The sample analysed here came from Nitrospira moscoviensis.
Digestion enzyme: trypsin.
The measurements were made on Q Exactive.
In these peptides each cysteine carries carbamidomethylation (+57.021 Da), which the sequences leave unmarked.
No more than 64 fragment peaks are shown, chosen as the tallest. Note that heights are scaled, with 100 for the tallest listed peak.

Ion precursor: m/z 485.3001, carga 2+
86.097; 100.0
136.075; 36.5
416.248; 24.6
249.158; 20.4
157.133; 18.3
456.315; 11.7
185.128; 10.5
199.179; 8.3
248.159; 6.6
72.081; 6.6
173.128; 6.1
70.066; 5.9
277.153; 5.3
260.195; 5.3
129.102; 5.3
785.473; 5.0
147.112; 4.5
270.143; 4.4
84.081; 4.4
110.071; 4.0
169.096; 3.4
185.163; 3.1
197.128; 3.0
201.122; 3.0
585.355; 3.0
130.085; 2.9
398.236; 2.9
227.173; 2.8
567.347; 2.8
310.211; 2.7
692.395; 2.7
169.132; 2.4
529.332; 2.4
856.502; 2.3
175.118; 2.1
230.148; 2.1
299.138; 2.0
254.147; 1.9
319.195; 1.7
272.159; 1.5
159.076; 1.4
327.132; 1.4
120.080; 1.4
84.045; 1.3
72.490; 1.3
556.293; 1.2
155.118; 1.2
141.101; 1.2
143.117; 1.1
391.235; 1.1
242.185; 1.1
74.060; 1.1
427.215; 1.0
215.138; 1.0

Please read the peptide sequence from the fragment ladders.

Neutral precursor mass: 968.586 Da, from m/z 485.3001 at charge 2+.

Stepping through the y ions from the C-terminus, beginning from water plus a proton (19.018):
y1 147.112: +128.094 = K
y2 260.195: +113.083 = L/I
y4 456.315: +196.120 = a gap that may be P + V (this step gives no order)
y5 585.355: +129.040 = E
y7 785.473: +200.118 = a gap that may be L/I + S, or T + V (this step gives no order)
y8 856.502: +71.029 = A
Intact peptide (MH+) less the final y ion: 113.09 = L/I

In the b series, reading runs from the N-terminus and begins at a proton (1.007):
b2 185.128: +184.121 = a gap that may be A + L/I (this step gives no order)
b3 272.159: +87.031 = S

Joining the ladders at b 272.159 and y 585.355: 113.09 = L/I

So far the sequence reads LASLE<196.120>LK, with masses in place of the unread parts. Each L may be isoleucine.

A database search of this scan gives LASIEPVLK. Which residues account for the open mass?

PV weighs 196.121, for the gap of 196.120.
Total: 968.591 Da calculated, 968.586 Da from the precursor.

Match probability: 0.99
Interpreted peaks: 70.066: imm P, 72.081: imm V, 84.045: imm E-H2O, 84.081: imm K-NH3, 86.097: imm L/I, 129.102: y1-H2O, 130.085: y1-NH3, 147.112: y1, 157.133: a2, 159.076: int(AS), 169.132: int(PV-CO), 173.128: int(SI-CO), 185.128: b2, 197.128: int(PV), 201.122: int(SI), 242.185: y2-H2O, 254.147: b3-H2O, 260.195: y2, 272.159: b3, 310.211: int(PVL), 427.215: int(SIEP), 456.315: y4, 567.347: y5-H2O, 585.355: y5, 692.395: b7-H2O, 785.473: y7, 856.502: y8